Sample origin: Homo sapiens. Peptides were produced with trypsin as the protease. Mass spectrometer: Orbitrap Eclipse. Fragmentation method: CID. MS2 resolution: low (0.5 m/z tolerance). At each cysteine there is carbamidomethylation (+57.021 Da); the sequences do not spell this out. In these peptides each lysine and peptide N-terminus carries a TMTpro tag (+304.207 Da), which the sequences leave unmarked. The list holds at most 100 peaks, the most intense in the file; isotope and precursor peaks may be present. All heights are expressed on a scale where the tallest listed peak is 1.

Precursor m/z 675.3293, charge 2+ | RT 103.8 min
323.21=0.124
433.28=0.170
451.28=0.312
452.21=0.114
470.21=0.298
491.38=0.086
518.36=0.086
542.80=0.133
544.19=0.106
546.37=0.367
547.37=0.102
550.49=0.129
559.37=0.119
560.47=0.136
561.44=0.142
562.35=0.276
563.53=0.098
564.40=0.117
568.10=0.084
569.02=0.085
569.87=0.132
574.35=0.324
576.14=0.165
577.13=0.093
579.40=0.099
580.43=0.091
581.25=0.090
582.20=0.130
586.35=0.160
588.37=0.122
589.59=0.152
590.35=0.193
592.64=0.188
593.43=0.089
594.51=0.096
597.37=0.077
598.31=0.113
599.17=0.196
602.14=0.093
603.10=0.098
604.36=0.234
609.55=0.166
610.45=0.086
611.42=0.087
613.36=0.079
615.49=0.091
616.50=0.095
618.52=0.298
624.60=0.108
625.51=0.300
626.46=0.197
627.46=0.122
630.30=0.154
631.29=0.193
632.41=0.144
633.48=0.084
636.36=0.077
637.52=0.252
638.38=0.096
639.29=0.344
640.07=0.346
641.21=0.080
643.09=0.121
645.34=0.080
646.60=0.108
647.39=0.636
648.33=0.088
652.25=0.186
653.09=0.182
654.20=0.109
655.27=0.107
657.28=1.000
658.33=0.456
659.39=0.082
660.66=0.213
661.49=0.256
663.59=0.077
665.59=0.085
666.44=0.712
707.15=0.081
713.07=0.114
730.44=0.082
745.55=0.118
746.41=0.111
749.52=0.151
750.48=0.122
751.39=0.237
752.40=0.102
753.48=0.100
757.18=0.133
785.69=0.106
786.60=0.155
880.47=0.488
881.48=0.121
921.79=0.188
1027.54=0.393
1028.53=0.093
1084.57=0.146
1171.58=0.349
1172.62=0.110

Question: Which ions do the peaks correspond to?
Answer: y3 +GSC (323.21), y4 +F (470.21), y5 +E (599.17), b1 +W (491.38), b2 +I (604.36), b3 +F (751.39), b4 +E (880.47), b5 +F (1027.54), b6 +G (1084.57), b7 +S (1171.58), b2-H2O (586.35), p-H2O²⁺ (666.44), b3 13C (752.40), b4 13C (881.48), b5 13C (1028.53), b7 13C (1172.62)

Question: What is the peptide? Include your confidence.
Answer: WIFEFGSC
Est. probability: 0.99

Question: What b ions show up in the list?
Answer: b1, b2, b3, b4, b5, b6 and b7.

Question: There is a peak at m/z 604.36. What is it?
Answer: Identity of m/z 604.36: b2 - the first 2 residues (WI), charge 1+.

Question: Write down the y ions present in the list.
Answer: y3, y4 and y5.